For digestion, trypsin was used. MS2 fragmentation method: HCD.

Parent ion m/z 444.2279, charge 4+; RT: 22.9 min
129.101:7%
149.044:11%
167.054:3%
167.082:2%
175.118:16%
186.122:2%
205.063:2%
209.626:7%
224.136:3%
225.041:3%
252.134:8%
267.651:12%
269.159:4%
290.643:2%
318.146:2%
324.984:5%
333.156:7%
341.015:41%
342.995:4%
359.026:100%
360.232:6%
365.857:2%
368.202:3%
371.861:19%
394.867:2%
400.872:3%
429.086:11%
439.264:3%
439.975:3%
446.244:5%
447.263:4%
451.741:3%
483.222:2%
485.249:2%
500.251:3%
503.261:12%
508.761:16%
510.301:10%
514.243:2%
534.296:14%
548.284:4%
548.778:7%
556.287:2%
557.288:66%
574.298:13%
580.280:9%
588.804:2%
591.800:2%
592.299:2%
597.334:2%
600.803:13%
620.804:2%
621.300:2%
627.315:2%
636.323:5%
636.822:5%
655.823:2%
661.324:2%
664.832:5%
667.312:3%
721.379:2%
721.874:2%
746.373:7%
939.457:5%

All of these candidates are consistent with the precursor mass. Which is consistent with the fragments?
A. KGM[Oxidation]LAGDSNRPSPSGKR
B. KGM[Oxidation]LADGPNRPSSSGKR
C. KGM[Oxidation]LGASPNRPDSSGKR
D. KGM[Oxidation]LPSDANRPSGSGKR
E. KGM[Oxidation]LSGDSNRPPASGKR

Result: C, KGM[Oxidation]LGASPNRPDSSGKR. Ion types: b and y; matched: 13 for A, 13 for B, 25 for C, 11 for D and 11 for E.

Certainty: 0.99
Marked peaks: 175.118 -> y1, 360.232 -> y3, 447.263 -> y4, 224.136 -> y4++, 534.296 -> y5, 267.651 -> y5++, 746.373 -> y7, 451.741 -> y8++, 508.761 -> y9++, 557.288 -> y10++, 371.861 -> y10+++, 600.803 -> y11++, 400.872 -> y11+++, 636.323 -> y12++, 664.832 -> y13++, 721.379 -> y14++, 186.122 -> b2, 333.156 -> b3, 167.082 -> b3++, 446.244 -> b4, 503.261 -> b5, 252.134 -> b5++, 574.298 -> b6, 661.324 -> b7, 620.804 -> b12++, 500.251 -> y9-NH3++, 548.284 -> y10-H2O++, 548.778 -> y10-NH3++, 591.800 -> y11-H2O++, 627.315 -> y12-H2O++, 655.823 -> y13-H2O++, 269.159 -> b3-CH4SO, 439.264 -> b5-CH4SO, 485.249 -> b5-H2O, 510.301 -> b6-CH4SO, 556.287 -> b6-H2O, 597.334 -> b7-CH4SO, 439.975 -> parent-NH3++++, 205.063 -> int. GM[Oxidation], 318.146 -> int. GM[Oxidation]L, 368.202 -> int. PNR, 580.280 -> int. PNRPD, 667.312 -> int. PNRPDS, 592.299 -> y11-H2O++ isotope, 621.300 -> b12++ isotope, 636.822 -> y12++ isotope, 721.874 -> y14++ isotope